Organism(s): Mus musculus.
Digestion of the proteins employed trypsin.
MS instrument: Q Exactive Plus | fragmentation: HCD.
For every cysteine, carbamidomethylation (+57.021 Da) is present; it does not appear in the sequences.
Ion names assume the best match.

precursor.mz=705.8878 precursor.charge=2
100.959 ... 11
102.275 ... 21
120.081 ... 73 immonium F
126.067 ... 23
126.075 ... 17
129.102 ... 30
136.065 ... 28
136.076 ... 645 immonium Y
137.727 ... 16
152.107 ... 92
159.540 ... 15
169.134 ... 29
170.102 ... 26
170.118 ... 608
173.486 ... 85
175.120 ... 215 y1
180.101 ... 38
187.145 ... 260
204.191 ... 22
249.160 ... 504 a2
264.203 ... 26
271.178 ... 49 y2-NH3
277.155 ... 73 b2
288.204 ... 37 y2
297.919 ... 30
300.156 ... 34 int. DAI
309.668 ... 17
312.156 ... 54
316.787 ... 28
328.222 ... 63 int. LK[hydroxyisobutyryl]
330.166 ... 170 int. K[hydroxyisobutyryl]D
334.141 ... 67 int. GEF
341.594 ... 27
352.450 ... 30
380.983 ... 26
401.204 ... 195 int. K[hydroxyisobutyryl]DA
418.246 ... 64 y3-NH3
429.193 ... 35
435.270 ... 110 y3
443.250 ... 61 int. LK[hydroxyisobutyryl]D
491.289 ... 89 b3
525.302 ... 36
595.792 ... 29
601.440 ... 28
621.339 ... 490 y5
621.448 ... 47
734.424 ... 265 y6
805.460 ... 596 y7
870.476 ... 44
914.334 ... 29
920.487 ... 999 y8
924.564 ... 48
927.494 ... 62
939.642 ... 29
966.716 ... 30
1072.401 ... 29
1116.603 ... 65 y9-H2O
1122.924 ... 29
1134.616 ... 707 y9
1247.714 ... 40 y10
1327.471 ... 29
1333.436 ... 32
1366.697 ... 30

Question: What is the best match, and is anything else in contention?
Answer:
1. YLK[hydroxyisobutyryl]DAIGEFIR: fairly high, 90%

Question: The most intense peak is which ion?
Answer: m/z 920.487 = y8; the last 8 residues (DAIGEFIR), charge 1+.

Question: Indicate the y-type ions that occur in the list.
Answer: y1, y2, y3, y5, y6, y7, y8, y9 and y10.

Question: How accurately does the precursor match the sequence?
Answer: The error is +4.0 ppm relative to the theoretical m/z of 705.8850.

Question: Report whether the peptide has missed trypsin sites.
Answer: No missed sites.